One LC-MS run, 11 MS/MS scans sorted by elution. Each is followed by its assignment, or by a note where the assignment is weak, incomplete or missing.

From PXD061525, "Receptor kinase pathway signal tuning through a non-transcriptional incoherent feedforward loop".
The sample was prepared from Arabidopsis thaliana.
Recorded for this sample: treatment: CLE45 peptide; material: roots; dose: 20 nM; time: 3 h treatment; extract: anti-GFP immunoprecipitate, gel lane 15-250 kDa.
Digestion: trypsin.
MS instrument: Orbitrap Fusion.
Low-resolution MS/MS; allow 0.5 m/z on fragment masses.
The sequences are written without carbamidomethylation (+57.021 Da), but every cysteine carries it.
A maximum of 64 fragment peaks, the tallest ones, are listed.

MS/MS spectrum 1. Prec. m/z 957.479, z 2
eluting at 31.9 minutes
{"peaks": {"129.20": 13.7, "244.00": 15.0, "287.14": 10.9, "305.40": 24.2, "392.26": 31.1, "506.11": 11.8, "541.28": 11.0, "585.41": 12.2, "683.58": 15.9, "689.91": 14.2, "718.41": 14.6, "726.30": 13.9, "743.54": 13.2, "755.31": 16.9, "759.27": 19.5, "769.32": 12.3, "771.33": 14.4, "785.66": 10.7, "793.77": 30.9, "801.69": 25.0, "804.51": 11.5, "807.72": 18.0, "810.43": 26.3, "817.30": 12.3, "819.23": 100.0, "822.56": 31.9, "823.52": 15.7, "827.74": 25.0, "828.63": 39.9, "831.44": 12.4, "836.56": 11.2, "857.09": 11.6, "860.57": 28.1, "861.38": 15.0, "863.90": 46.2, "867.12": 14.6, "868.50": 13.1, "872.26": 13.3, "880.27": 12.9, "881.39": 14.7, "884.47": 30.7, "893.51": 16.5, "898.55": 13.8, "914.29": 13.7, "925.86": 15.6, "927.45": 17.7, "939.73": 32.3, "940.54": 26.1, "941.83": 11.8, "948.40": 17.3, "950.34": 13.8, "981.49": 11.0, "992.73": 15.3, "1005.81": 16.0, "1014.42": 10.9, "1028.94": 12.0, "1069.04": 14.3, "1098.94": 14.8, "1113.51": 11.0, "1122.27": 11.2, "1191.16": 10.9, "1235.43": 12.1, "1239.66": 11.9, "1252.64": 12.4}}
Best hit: GVICSSAGNHAQGVALSASK
ID confidence: good, 90%
Identified fragments:
129.20  a(2) or y(1)-H2O
287.14  y(3)-H2O
305.40  y(3)
392.26  y(4)
828.63  b(9)-H2O
860.57  y(9)
861.38  y(9) isotope
884.47  b(19)^2
948.40  precursor-H2O^2
1239.66  y(13) or b(13)

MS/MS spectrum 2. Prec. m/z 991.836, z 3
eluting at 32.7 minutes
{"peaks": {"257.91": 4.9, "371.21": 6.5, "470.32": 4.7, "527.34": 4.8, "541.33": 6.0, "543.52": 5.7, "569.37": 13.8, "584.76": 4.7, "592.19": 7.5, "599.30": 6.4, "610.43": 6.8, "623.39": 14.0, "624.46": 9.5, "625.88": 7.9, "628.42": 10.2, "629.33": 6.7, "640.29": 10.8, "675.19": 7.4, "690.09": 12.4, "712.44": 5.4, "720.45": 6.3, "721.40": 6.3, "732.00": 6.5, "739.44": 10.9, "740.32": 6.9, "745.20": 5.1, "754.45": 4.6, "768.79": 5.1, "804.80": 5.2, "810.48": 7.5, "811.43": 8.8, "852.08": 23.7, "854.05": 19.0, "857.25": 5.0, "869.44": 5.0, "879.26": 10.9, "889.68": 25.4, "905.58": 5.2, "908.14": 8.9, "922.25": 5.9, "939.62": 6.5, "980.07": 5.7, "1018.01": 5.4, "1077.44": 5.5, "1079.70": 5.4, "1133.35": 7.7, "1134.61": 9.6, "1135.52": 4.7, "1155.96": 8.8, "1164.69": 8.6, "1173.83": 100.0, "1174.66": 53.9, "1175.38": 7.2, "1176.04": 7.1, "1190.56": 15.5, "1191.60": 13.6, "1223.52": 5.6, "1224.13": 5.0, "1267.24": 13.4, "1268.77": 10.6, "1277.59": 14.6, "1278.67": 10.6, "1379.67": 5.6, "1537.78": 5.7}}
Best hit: EKLASVPSGGGGGVAVASATSGGGGGGGASAAESKK
ID confidence: good, 90%
Identified fragments:
371.21  b(3)
610.43  b(6)-H2O
628.42  b(6)
690.09  y(17)^2
720.45  y(7)
768.79  y(19)^2
854.05  y(21)^2
869.44  b(9)
889.68  y(22)^2
905.58  y(10)
1133.35  y(14)
1164.69  y(30)-H2O^2
1173.83  y(30)^2
1190.56  y(15)
1191.60  y(15) isotope
1277.59  y(16)
1278.67  y(16) isotope

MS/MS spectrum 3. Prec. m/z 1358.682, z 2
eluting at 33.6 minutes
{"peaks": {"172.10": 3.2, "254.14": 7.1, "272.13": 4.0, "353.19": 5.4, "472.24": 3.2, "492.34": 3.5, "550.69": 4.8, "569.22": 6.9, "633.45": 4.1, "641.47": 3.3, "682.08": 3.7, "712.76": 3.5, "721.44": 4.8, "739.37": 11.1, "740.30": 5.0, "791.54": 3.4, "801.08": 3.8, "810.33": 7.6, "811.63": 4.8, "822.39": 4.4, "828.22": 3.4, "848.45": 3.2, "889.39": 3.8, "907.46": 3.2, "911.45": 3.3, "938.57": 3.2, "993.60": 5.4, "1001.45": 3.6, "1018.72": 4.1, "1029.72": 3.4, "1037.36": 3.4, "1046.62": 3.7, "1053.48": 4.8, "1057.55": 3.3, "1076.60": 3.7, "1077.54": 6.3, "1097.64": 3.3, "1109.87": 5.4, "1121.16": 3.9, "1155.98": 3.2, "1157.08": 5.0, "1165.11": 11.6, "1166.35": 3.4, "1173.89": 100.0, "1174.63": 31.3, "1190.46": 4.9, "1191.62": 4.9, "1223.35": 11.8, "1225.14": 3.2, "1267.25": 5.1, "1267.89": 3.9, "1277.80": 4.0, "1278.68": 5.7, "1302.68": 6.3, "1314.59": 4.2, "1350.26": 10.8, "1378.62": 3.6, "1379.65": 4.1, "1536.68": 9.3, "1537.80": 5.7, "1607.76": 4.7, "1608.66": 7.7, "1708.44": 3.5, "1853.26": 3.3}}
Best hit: LASVPSGGGGGVAVASATSGGGGGGGASAAESKK
ID confidence: good, 90%
Identified fragments:
254.14  b(3)-H2O
272.13  b(3)
353.19  b(4)-H2O
633.45  y(6)
791.54  y(8)
822.39  b(11)-H2O
848.45  y(9)
889.39  y(22)^2
911.45  a(12)
1001.45  y(12)-H2O
1076.60  y(13)
1173.89  y(30)^2
1190.46  y(15)
1223.35  y(31)^2
1378.62  y(17)
1536.68  y(19)
1537.80  y(19) isotope
1607.76  y(20)

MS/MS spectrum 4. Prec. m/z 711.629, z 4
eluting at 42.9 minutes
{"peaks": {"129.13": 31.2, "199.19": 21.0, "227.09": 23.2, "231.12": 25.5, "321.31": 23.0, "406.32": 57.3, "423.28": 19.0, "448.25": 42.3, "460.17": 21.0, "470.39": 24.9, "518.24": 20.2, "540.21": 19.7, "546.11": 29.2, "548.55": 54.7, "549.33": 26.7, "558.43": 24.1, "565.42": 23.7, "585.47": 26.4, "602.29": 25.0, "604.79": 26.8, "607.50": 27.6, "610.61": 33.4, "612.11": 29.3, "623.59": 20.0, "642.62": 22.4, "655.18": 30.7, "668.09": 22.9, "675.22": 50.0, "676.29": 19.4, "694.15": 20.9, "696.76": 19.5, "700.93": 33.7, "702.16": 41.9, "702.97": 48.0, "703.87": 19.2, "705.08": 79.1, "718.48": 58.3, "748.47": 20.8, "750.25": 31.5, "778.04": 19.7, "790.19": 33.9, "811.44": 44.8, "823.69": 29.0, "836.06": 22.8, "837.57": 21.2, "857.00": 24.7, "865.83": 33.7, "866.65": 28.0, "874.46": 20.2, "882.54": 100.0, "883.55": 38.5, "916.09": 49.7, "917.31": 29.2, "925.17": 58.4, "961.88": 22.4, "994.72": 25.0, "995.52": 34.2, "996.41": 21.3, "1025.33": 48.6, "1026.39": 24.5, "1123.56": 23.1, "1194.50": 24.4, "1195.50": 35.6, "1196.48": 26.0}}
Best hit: TGKHPGVLKDDVTSPGGTTIAGVHELEK
ID confidence: tentative, 45%
Runners-up: TGKHPGVLKDDVTSPGGTTIAGVHEIEK (tentative, 45%)
The I/L forms fit the peaks equally well.
Identified fragments (first sequence):
129.13  y(1)-H2O
406.32  y(7)^2 or b(4)-H2O
470.39  y(14)^3
518.24  y(4)
655.18  y(5)
675.22  b(13)^2
705.08  y(14)^2
718.48  b(14)^2
748.47  y(15)^2
811.44  y(7)
857.00  b(26)^3
874.46  b(18)^2
882.54  y(8)
883.55  y(8) isotope
916.09  b(19)-H2O^2
925.17  b(19)^2
995.52  y(9)
996.41  y(9) isotope

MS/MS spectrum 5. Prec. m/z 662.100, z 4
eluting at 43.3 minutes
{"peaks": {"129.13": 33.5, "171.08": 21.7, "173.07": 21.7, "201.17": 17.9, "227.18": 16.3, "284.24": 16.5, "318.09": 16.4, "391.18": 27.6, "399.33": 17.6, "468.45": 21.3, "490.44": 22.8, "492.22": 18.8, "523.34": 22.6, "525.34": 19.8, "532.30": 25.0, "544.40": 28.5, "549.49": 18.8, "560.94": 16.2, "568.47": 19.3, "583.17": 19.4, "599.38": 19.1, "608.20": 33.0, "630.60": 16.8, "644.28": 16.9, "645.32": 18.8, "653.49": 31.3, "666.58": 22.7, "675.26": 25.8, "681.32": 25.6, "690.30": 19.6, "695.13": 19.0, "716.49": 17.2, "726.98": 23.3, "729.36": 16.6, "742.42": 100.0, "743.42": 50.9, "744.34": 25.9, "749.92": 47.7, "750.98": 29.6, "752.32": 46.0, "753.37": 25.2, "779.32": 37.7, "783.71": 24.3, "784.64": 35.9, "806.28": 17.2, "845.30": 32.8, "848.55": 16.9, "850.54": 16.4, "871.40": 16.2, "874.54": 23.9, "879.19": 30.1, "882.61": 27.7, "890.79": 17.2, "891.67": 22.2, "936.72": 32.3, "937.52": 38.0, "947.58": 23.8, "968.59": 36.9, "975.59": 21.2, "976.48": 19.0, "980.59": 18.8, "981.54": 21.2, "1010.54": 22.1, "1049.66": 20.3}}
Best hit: LGLDPEKINVNGGAM(+15.99)AIGHPLGATGAR
ID confidence: firm, 99%
Identified fragments:
171.08  b(2)
284.24  b(3)
399.33  b(4)
525.34  y(11)^2
532.30  y(6)
560.94  y(12)^2
645.32  y(7) or b(13)-H2O^2
726.98  y(16)^2
742.42  y(8)
743.42  y(8) isotope
749.92  y(23)^3
890.79  y(19)^2
980.59  b(9)
1049.66  y(11)

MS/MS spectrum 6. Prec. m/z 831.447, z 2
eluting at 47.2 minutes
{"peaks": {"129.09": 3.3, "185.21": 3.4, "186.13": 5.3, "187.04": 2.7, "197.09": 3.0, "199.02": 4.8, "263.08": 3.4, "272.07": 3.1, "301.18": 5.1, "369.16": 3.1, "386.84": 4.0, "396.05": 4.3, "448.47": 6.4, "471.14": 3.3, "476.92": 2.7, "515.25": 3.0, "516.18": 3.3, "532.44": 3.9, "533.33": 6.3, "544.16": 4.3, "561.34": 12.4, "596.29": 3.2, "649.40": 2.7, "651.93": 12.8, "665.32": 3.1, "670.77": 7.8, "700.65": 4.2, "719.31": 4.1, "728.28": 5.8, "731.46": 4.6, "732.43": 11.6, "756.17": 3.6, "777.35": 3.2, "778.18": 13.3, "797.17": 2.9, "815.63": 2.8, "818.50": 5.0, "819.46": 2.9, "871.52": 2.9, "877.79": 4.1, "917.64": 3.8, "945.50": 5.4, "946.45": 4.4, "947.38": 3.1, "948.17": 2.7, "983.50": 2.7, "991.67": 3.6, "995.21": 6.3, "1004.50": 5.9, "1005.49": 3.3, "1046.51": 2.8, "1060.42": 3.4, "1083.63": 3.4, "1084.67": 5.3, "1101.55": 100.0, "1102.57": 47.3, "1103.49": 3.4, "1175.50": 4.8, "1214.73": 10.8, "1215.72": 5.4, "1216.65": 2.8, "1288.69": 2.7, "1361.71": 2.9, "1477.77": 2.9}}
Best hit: GKDFLPSSVAATLAER
ID confidence: good, 90%
Identified fragments:
186.13  b(2)
301.18  b(3)
533.33  a(5)
561.34  b(5)
731.46  y(7)
917.64  y(9)
1004.50  y(10)
1005.49  y(10) isotope
1083.63  y(11)-H2O
1084.67  y(11)-NH3
1101.55  y(11)
1102.57  y(11) isotope
1214.73  y(12)
1215.72  y(12) isotope
1361.71  y(13)

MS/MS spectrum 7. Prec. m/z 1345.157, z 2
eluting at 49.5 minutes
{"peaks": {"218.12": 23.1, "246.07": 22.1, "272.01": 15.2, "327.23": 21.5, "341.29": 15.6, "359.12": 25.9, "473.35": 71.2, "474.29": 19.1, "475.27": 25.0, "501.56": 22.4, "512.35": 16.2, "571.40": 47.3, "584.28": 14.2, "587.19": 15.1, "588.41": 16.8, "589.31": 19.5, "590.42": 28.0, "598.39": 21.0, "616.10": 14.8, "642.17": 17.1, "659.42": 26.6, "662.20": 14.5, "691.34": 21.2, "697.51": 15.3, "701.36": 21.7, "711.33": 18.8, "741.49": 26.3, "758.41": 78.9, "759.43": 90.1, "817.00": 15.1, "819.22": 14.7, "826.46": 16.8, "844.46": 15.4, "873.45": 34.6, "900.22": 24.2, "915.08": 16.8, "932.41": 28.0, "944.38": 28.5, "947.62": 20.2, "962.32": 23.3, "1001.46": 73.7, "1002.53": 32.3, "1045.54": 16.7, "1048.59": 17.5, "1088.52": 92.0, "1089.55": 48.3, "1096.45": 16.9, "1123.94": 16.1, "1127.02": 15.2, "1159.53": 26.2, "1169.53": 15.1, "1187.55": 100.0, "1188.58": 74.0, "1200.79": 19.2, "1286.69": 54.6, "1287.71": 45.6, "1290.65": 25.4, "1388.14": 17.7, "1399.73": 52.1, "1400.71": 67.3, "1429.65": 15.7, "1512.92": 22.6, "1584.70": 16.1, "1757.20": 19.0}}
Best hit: NMITGAAQM(+15.99)DGAILVVSGADGPMPQTK
ID confidence: firm, 99%
Identified fragments:
218.12  a(2)
246.07  b(2)
341.29  b(3)-H2O
359.12  b(3)
473.35  y(4)
474.29  y(4) isotope
588.41  b(6)
642.17  b(7)-NH3
659.42  b(7)
691.34  y(14)-H2O^2
701.36  y(6)
758.41  y(7)
759.43  a(8)
873.45  y(8)
944.38  y(9)
1001.46  y(10)
1002.53  y(10) isotope
1088.52  y(11)
1089.55  y(11) isotope
1159.53  b(12)-H2O
1169.53  y(12)-H2O
1187.55  y(12)
1188.58  y(12) isotope
1286.69  y(13)
1287.71  y(13) isotope
1290.65  b(13)
1399.73  y(14)
1512.92  y(15)
1584.70  b(16)-NH3

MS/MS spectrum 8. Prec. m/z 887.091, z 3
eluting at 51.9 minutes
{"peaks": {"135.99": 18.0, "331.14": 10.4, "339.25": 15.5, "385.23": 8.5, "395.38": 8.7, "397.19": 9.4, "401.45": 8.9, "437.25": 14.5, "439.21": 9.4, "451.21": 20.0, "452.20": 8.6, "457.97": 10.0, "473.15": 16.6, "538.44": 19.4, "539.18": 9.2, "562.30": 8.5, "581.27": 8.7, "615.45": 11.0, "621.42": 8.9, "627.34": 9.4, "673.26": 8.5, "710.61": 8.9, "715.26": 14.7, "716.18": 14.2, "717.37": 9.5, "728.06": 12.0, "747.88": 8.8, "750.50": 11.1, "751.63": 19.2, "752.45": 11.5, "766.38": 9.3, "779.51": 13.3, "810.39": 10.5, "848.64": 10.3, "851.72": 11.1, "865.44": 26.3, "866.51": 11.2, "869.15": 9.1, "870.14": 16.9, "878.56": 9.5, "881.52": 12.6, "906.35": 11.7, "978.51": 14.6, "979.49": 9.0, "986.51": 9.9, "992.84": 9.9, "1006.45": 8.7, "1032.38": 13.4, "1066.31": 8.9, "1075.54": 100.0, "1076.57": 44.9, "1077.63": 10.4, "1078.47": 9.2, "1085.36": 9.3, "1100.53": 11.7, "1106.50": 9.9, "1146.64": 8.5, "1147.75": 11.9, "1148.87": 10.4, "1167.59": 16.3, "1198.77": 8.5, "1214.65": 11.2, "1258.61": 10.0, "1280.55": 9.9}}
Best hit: TSSSYFITGYYDQAPLDEYGLLR
ID confidence: good, 90%
Identified fragments:
135.99  imm(Y)
401.45  y(3)
538.44  y(9)^2
621.42  y(5)
673.26  b(6)
750.50  y(6)
865.44  y(7)
866.51  y(7) isotope
978.51  y(8)
979.49  y(8) isotope
1075.54  y(9)
1076.57  y(9) isotope
1146.64  y(10)

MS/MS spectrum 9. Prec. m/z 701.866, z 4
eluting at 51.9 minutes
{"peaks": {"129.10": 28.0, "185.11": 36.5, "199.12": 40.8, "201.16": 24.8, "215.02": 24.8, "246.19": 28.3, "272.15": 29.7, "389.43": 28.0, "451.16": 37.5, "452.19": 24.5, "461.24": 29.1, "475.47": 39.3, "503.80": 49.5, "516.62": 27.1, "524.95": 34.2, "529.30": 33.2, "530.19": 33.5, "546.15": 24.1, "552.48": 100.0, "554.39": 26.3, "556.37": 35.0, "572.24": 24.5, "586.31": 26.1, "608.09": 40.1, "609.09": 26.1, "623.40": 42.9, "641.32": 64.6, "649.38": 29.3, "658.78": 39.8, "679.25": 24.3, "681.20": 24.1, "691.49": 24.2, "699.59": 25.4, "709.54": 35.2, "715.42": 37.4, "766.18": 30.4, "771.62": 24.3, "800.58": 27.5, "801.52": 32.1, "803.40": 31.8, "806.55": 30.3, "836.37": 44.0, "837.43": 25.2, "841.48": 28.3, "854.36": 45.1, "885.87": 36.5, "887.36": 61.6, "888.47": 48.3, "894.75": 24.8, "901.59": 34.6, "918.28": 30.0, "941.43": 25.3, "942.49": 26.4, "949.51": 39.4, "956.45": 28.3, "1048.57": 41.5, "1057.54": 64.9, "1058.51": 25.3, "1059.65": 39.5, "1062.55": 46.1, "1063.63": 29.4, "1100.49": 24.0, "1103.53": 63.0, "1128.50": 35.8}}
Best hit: LLPSRQFGYIVLTTSAGIMDHEEAR
ID confidence: good, 90%
Identified fragments:
199.12  a(2)
246.19  y(2)
529.30  y(9)^2
641.32  y(5)
658.78  y(12)^2
709.54  y(13)^2
766.18  y(14)^2
887.36  y(7)
1057.54  y(9)
1058.51  y(9) isotope
1062.55  b(9)
1063.63  b(9) isotope
1128.50  y(10)

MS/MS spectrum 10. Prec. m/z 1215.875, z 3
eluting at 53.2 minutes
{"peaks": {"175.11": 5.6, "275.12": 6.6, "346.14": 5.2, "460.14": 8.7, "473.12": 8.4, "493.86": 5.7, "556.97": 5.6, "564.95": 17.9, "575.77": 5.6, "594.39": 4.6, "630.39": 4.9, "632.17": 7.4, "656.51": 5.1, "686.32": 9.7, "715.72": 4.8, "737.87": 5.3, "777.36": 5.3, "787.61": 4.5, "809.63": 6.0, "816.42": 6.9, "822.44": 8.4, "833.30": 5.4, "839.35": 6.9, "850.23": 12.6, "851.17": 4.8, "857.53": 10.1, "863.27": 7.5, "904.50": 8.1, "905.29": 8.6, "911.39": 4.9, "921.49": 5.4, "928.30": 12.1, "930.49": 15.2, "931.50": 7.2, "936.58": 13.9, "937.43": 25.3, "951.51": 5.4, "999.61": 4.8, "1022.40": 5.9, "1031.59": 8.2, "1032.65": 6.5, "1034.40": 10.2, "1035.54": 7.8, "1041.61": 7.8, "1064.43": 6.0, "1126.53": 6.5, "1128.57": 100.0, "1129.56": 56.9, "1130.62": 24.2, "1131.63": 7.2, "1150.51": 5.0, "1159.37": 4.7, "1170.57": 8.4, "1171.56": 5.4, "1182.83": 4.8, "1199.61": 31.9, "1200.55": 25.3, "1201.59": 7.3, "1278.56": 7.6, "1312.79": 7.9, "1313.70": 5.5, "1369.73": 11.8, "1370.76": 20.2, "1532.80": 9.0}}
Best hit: QSGDDEAM(+15.99)ALDETFCNALEYGLAPTGGWGLGIDR
ID confidence: good, 90%
Identified fragments:
175.11  y(1)
460.14  y(4)
564.95  y(11)^2
630.39  y(6)
632.17  b(6)
686.32  b(7)-NH3
816.42  y(7)
833.30  b(8)-NH3
850.23  b(8)
851.17  b(8) isotope
930.49  y(9)
931.50  y(9) isotope
936.58  b(17)^2
1031.59  y(10)
1032.65  y(10) isotope
1034.40  b(10)
1035.54  b(10) isotope
1128.57  y(11)
1129.56  y(11) isotope
1199.61  y(12)
1200.55  y(12) isotope
1278.56  b(12)
1312.79  y(13)
1313.70  y(13) isotope
1369.73  y(14)
1532.80  y(15)

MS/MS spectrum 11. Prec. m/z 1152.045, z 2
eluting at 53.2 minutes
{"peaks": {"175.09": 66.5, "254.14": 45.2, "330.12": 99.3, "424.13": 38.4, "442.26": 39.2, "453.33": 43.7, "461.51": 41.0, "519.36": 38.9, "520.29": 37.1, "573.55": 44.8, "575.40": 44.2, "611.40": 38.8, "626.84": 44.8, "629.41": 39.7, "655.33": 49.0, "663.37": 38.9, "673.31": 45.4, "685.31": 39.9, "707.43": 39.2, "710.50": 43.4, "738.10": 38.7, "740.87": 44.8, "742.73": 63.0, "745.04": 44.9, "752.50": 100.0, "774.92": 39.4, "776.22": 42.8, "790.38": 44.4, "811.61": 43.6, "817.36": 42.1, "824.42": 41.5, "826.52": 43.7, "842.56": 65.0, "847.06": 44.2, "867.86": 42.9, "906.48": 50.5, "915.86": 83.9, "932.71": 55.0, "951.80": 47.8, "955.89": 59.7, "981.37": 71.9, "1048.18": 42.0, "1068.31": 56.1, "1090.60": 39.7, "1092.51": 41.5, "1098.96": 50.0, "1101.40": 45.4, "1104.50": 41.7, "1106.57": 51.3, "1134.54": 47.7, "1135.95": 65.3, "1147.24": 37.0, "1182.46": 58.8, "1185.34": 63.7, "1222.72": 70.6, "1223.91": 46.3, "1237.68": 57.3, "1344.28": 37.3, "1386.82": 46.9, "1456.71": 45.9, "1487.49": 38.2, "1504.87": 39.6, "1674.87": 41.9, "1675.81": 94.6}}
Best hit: AGAGSATLSMAYAAVEFADACLR
ID confidence: good, 90%
Identified fragments:
175.09  y(1)
519.36  y(4)
611.40  b(8)-H2O
629.41  b(8)
981.37  y(8)
1222.72  y(11)
1223.91  y(11) isotope
1456.71  y(13)
1674.87  y(15)